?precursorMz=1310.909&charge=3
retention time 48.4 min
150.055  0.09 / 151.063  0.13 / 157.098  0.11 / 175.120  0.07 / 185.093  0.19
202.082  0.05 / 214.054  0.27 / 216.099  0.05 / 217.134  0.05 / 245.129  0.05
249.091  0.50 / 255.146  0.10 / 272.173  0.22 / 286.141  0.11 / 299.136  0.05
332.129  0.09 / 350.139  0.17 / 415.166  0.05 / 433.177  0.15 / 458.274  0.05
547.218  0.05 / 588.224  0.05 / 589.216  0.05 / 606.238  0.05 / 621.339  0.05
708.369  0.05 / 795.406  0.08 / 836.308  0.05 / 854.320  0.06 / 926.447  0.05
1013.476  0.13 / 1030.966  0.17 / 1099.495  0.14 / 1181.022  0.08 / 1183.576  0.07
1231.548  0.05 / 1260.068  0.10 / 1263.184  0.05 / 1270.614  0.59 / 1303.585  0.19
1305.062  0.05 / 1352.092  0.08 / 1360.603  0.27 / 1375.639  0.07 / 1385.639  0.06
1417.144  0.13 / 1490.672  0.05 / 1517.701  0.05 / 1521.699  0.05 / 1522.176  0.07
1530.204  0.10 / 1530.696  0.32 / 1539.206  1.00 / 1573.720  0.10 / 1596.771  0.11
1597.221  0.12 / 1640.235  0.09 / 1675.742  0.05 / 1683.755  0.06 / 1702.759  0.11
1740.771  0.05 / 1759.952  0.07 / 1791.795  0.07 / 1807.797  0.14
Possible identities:
1) TM[Oxidation]TTNSSDPFLNSGTYHSRDESTDSGLSMSSYSVPR	0.99
Mods: oxidation on M2 | Formula: C161H248N46O65S2 | Calculated mass: 3929.6956 Da | Bonds covered: 28 of 35 | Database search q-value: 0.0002 | From protein: Transcriptional coactivator YAP1 (YAP1, P46937) | Residues: 376-411
Ion assignments: 175.120 = y1, 185.093 = b2-CH4SO, 202.082 = internal-NS, 216.099 = internal-TN, 217.134 = internal-PF-CO, 245.129 = internal-PF, 249.091 = b2, 255.146 = y2-NH3, 272.173 = y2, 286.141 = b3-CH4SO, 332.129 = b3-H2O, 350.139 = b3, 433.177 = b4-H2O, 458.274 = y4, 547.218 = b5-H2O, 621.339 = y5, 708.369 = y6, 795.406 = y7, 836.308 = b8-H2O, 854.320 = b8, 926.447 = y8, 1013.476 = y9, 1030.966 = y19^2, 1099.495 = y20^2, 1181.022 = y21^2, 1183.576 = y11, 1231.548 = y22^2, 1260.068 = y23^2, 1270.614 = y12, 1303.585 = y24^2, 1352.092 = y25-NH3^2, 1360.603 = y25^2, 1385.639 = y13, 1417.144 = y26^2, 1490.672 = y27^2, 1530.204 = y28-H2O^2, 1530.696 = y28-NH3^2, 1539.206 = y28^2, 1573.720 = y15, 1640.235 = y30^2, 1683.755 = y31^2, 1702.759 = y16, 1740.771 = y32^2

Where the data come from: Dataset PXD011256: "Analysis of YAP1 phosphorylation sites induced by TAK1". The sample is from Homo sapiens. Anti-Flag immunoprecipitation of YAP from transfected HEK293T cells, trypsin digestion 16 h, C18 ZipTip desalting; nano-LC (Easy nLC, 12 cm C18 1.9 µm column) on LTQ Orbitrap Elite; label-free phosphosite quantitation by extracted ion chromatograms. Sample details: strain: HEK293T; material: cells; genotype: Flag-YAP with HA-TAK1 overexpression; extract: anti-Flag immunoprecipitate (YAP). The enzyme used for digestion was trypsin. For these measurements the instrument was LTQ Orbitrap Elite and fragmentation was done by HCD.